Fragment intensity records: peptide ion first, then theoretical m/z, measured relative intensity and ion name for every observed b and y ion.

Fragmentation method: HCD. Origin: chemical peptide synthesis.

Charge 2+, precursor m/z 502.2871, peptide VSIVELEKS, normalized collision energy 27
	106.05 | 0.03 "y1"
	187.11 | 0.45 "b2"
	234.14 | 0.16 "y2"
	300.19 | 0.15 "b3"
	352.69 | 0.02 "y6^2"
	363.19 | 0.10 "y3"
	399.26 | 0.07 "b4"
	409.24 | 0.14 "y7^2"
	449.77 | 0.01 "b8^2"
	452.75 | 0.02 "y8^2"
	476.27 | 0.19 "y4"
	528.30 | 0.04 "b5"
	605.31 | 0.64 "y5"
	641.39 | 0.02 "b6"
	704.38 | 1.00 "y6"
	770.43 | 0.03 "b7"
	817.47 | 0.77 "y7"
	898.52 | 0.01 "b8"
	904.50 | 0.90 "y8"

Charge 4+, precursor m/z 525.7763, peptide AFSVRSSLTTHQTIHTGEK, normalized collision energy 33
	147.11 | 0.44 "y1"
	219.11 | 0.14 "b2"
	333.18 | 0.12 "y3"
	434.22 | 0.26 "y4"
	457.24 | 0.09 "y8^2"
	525.77 | 1.00 "y9^2"
	525.78 | 1.00 "b10^2"
	571.28 | 0.21 "y5"
	576.29 | 0.07 "y10^2"
	628.00 | 0.83 "y17^3"
	677.02 | 0.27 "y18^3"
	683.36 | 0.06 "y12^2"
	735.38 | 0.09 "b7"
	785.42 | 0.18 "y7"
	913.47 | 0.17 "y8"
	1050.53 | 0.09 "y9"
	1050.56 | 0.09 "b10"

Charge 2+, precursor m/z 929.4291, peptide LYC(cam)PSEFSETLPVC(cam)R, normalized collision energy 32
	175.12 | 0.06 "y1"
	277.15 | 0.35 "b2"
	335.15 | 0.07 "y2"
	434.22 | 0.03 "y3"
	437.19 | 0.36 "b3"
	531.27 | 1.00 "y4"
	644.35 | 0.18 "y5"
	711.34 | 0.20 "y12^2"
	745.40 | 0.26 "y6"
	750.31 | 0.02 "b6"
	791.36 | 0.27 "y13^2"
	874.45 | 0.18 "y7"
	897.38 | 0.02 "b7"
	961.48 | 0.54 "y8"
	1108.55 | 0.51 "y9"
	1237.59 | 0.14 "y10"
	1324.62 | 0.15 "y11"
	1421.67 | 0.98 "y12"
	1581.70 | 0.07 "y13"

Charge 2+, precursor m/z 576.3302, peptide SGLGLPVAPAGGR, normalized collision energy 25
	145.06 | 0.01 "b2"
	232.14 | 0.01 "y2"
	258.14 | 0.03 "b3"
	289.16 | 0.01 "y3"
	315.17 | 0.13 "b4"
	362.71 | 0.13 "y8^2"
	419.25 | 0.02 "y9^2"
	428.25 | 0.28 "b5"
	447.76 | 0.01 "y10^2"
	457.25 | 0.05 "y5"
	504.30 | 0.01 "y11^2"
	525.30 | 0.01 "b6"
	528.29 | 0.04 "y6"
	532.81 | 0.01 "y12^2"
	624.37 | 0.01 "b7"
	627.36 | 0.02 "y7"
	695.41 | 0.02 "b8"
	724.41 | 1.00 "y8"
	837.49 | 0.02 "y9"
	894.52 | 0.05 "y10"

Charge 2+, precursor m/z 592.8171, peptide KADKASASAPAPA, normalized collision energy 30
	187.11 | 1.00 "y2"
	200.14 | 0.01 "b2"
	258.14 | 0.03 "y3"
	315.17 | 0.01 "b3"
	355.20 | 0.10 "y4"
	415.72 | 0.02 "b9^2"
	426.23 | 0.02 "y5"
	443.26 | 0.01 "b4"
	464.25 | 0.06 "b10^2"
	499.77 | 0.10 "b11^2"
	514.30 | 0.02 "b5"
	548.29 | 0.03 "b12^2"
	584.30 | 0.02 "y7"
	601.33 | 0.01 "b6"
	672.37 | 0.03 "b7"
	759.40 | 0.02 "b8"
	830.44 | 0.21 "b9"
	927.49 | 0.02 "b10"
	985.49 | 0.01 "y11"
	998.53 | 0.50 "b11"
	1056.53 | 0.01 "y12"

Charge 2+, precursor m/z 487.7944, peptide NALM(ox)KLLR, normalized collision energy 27
	175.12 | 0.35 "y1"
	186.09 | 0.66 "b2"
	288.20 | 0.26 "y2"
	299.17 | 0.46 "b3"
	338.71 | 0.12 "y5^2"
	395.25 | 1.00 "y6^2"
	401.29 | 0.37 "y3"
	430.77 | 0.83 "y7^2"
	446.21 | 0.15 "b4"
	529.38 | 0.56 "y4"
	574.30 | 0.03 "b5"
	676.42 | 0.87 "y5"
	687.39 | 0.09 "b6"
	789.50 | 0.79 "y6"
	800.47 | 0.09 "b7"
	860.54 | 0.05 "y7"

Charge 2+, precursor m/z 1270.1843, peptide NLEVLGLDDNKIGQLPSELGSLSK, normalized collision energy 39
	147.11 | 0.07 "y1"
	228.13 | 1.00 "b2"
	234.14 | 0.24 "y2"
	347.23 | 0.10 "y3"
	357.18 | 0.91 "b3"
	434.26 | 0.13 "y4"
	456.25 | 0.25 "b4"
	491.28 | 0.29 "y5"
	569.33 | 0.02 "b5"
	604.37 | 0.19 "y6"
	626.35 | 0.03 "b6"
	733.41 | 0.06 "y7"
	820.44 | 0.06 "y8"
	854.46 | 0.01 "b8"
	917.49 | 0.56 "y9"
	1030.58 | 0.13 "y10"
	1158.64 | 0.01 "y11"
	1215.66 | 0.14 "y12"
	1324.71 | 0.02 "b12"
	1328.74 | 0.06 "y13"
	1456.84 | 0.01 "y14"
	1570.88 | 0.02 "y15"
	1971.04 | 0.01 "y19"

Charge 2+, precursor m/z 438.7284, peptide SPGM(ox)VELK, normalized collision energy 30
	147.11 | 0.31 "y1"
	185.09 | 0.15 "b2"
	242.11 | 0.06 "b3"
	260.20 | 0.25 "y2"
	389.15 | 0.04 "b4"
	395.21 | 1.00 "y7^2"
	488.31 | 0.05 "y4"
	617.26 | 0.03 "b6"
	635.34 | 0.06 "y5"
	692.36 | 0.42 "y6"
	789.42 | 0.06 "y7"

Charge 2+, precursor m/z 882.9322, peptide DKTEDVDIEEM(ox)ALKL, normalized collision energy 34
	132.10 | 0.02 "y1"
	244.13 | 0.79 "b2"
	260.20 | 1.00 "y2"
	345.18 | 0.42 "b3"
	373.28 | 0.16 "y3"
	444.32 | 0.16 "y4"
	458.72 | 0.03 "b8^2"
	474.22 | 0.27 "b4"
	523.24 | 0.04 "b9^2"
	587.76 | 0.04 "b10^2"
	589.25 | 0.29 "b5"
	591.35 | 0.12 "y5"
	688.31 | 0.23 "b6"
	720.40 | 0.14 "y6"
	803.34 | 0.24 "b7"
	825.42 | 0.03 "y14^2"
	849.44 | 0.11 "y7"
	916.43 | 0.15 "b8"
	962.52 | 0.09 "y8"
	1045.47 | 0.09 "b9"
	1077.55 | 0.13 "y9"
	1174.51 | 0.08 "b10"
	1176.62 | 0.08 "y10"
	1291.65 | 0.06 "y11"
	1392.58 | 0.03 "b12"
	1420.69 | 0.03 "y12"

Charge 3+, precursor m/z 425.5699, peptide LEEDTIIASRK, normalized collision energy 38
	147.11 | 0.60 "y1"
	243.13 | 0.26 "b2"
	303.21 | 0.05 "y2"
	372.18 | 0.05 "b3"
	390.25 | 0.16 "y3"
	461.28 | 0.92 "y4"
	574.37 | 1.00 "y5"
	687.45 | 0.18 "y6"
	788.50 | 0.09 "y7"
	903.53 | 0.09 "y8"

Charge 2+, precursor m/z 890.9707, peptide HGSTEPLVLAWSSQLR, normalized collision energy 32
	175.12 | 0.14 "y1"
	195.09 | 0.67 "b2"
	282.12 | 0.24 "b3"
	512.21 | 0.44 "b5"
	590.33 | 0.18 "y5"
	776.40 | 0.14 "y6"
	847.44 | 0.27 "y7"
	960.53 | 0.36 "y8"
	1005.54 | 0.14 "b10"
	1059.59 | 0.18 "y9"
	1269.73 | 1.00 "y11"
	1398.77 | 0.14 "y12"
	1586.85 | 0.27 "y14"
	1643.88 | 0.17 "y15"

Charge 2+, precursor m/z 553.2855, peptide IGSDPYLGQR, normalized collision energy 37
	171.11 | 0.16 "b2"
	175.12 | 0.06 "y1"
	258.14 | 0.04 "b3"
	303.18 | 0.01 "y2"
	360.20 | 0.14 "y3"
	367.20 | 0.13 "y6^2"
	373.17 | 0.06 "b4"
	424.72 | 0.01 "y7^2"
	473.28 | 0.14 "y4"
	633.29 | 0.01 "b6"
	636.35 | 0.12 "y5"
	733.40 | 1.00 "y6"
	848.43 | 0.04 "y7"
	935.46 | 0.07 "y8"
	992.48 | 0.25 "y9"

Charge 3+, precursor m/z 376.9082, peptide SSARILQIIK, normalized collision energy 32
	147.11 | 1.00 "y1"
	175.07 | 0.20 "b2"
	201.61 | 0.02 "b4^2"
	260.20 | 0.53 "y2"
	373.28 | 0.18 "y3"
	402.21 | 0.33 "b4"
	442.31 | 0.03 "y7^2"
	477.83 | 0.32 "y8^2"
	501.34 | 0.11 "y4"
	515.29 | 0.18 "b5"
	521.34 | 0.43 "y9^2"
	614.42 | 0.05 "y5"
	628.38 | 0.16 "b6"
	727.51 | 0.02 "y6"
	756.44 | 0.17 "b7"

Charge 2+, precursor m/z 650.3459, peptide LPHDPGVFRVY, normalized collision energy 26
	182.08 | 0.02 "y1"
	211.14 | 0.03 "b2"
	348.20 | 0.06 "b3"
	419.23 | 0.01 "y7^2"
	437.25 | 0.01 "y3"
	463.23 | 0.16 "b4"
	510.27 | 0.02 "b9^2"
	545.28 | 1.00 "y9^2"
	559.81 | 0.02 "b10^2"
	584.32 | 0.02 "y4"
	593.80 | 0.33 "y10^2"
	716.37 | 0.01 "b7"
	740.41 | 0.01 "y6"
	837.46 | 0.62 "y7"
	863.44 | 0.01 "b8"
	952.49 | 0.12 "y8"
	1089.55 | 0.09 "y9"
	1186.60 | 0.01 "y10"